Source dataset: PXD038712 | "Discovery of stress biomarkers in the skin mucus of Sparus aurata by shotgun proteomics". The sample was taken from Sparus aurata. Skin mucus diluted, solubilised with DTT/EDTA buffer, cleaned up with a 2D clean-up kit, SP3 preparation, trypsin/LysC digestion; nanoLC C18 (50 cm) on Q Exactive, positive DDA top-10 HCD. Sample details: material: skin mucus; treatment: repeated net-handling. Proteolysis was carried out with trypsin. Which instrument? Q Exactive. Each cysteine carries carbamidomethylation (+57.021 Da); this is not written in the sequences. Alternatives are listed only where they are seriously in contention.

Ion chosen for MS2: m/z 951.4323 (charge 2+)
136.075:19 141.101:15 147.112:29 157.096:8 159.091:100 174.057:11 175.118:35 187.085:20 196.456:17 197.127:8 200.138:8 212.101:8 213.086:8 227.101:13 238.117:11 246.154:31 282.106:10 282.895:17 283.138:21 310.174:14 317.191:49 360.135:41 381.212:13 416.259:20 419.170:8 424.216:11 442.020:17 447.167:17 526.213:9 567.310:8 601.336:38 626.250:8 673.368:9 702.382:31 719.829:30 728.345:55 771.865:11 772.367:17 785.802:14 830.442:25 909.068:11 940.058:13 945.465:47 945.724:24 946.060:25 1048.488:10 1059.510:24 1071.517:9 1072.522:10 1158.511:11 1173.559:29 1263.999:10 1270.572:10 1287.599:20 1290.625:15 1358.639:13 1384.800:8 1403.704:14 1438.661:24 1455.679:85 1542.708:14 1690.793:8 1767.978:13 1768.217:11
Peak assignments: 175.12: y1 +R, 246.15: y2 +A, 317.19: y3 +A, 416.26: y4 +V, 601.34: y6 +GQ, 702.38: y7 +T, 830.44: y8 +Q, 945.47: y9 +D, 1059.51: y10 +N, 1173.56: y11 +N, 1287.60: y12 +N, 1358.64: y13 +A, 1455.68: y14 +P, 728.35: y14(2+), 1542.71: y15 +S, 771.87: y15(2+), 174.06: b1 +(+42.01)-M, 360.14: b2 +W, 447.17: b3 +S, 1270.57: y12-17, 1438.66: y14-17, 719.83: y14-17(2+), 526.21: b4-18, 419.17: a3, 283.14: int(PAN), 626.25: int(PANNND), 159.09: immonium W, 772.37: y15(2+)+i
Sequence: (+42.01)-MWSPANNNDQTGQVAAR
Match confidence: secure
Mods: acetylation on the N-terminus; Mass error: +0.8 ppm; Matched intensity: 64%; Bonds covered: 15 of 16; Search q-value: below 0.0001; Source protein: LIM domain containing preferred translocation partner in lipoma (LPP, A0A671UR65); Species: Sparus aurata; Observed mass: 1900.850 Da; Residues whose order the peaks leave open: G12-Q13